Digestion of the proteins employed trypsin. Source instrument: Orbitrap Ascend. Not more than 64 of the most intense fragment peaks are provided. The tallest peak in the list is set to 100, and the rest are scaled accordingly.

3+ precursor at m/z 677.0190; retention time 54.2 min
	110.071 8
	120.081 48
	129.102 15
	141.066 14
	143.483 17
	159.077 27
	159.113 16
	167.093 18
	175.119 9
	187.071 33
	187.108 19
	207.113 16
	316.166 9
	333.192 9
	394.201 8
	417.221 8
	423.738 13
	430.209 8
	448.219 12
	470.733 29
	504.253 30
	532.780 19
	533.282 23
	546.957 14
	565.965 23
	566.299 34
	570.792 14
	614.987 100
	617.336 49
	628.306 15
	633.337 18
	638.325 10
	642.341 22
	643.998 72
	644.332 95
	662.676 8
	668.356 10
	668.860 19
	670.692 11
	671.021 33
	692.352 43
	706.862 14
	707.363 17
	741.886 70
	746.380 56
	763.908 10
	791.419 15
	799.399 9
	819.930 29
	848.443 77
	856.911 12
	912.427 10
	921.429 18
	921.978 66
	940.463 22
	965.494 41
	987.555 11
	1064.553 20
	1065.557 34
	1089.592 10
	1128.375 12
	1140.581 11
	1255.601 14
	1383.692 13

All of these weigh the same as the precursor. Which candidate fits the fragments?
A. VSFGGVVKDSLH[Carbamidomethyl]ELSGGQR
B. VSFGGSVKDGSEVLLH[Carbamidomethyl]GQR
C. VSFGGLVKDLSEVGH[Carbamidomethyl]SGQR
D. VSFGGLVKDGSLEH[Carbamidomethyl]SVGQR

Best fit: A
A count of matched b and y ions gives 24 for A, 8 for B, 8 for C and 8 for D.

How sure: 90%
Fragment annotation: Imm-H = 110.071; Imm-F = 120.081; a2 = 159.113; y1 = 175.119; b2 = 187.108; b3-H2O = 316.166; y4 = 417.221; b5-H2O = 430.209; b5 = 448.219; y8(2+) = 470.733; y5 = 504.253; y16(3+) = 565.965; y16(3+) isotope = 566.299; y10(2+) = 570.792; y17(3+) = 614.987; y6 = 617.336; y11(2+) = 628.306; b12-H2O(2+) = 633.337; b12(2+) = 642.341; y18(3+) = 643.998; y18(3+) isotope = 644.332; p-H2O(3+) = 671.021; y12(2+) = 692.352; b13(2+) = 706.862; b13(2+) isotope = 707.363; y13(2+) = 741.886; y7 = 746.380; y14(2+) = 791.419; y15(2+) = 819.930; y16(2+) = 848.443; y17(2+) = 921.978; y8 = 940.463; y18(2+) = 965.494; b11 = 1089.592; y10 = 1140.581; y11 = 1255.601; y12 = 1383.692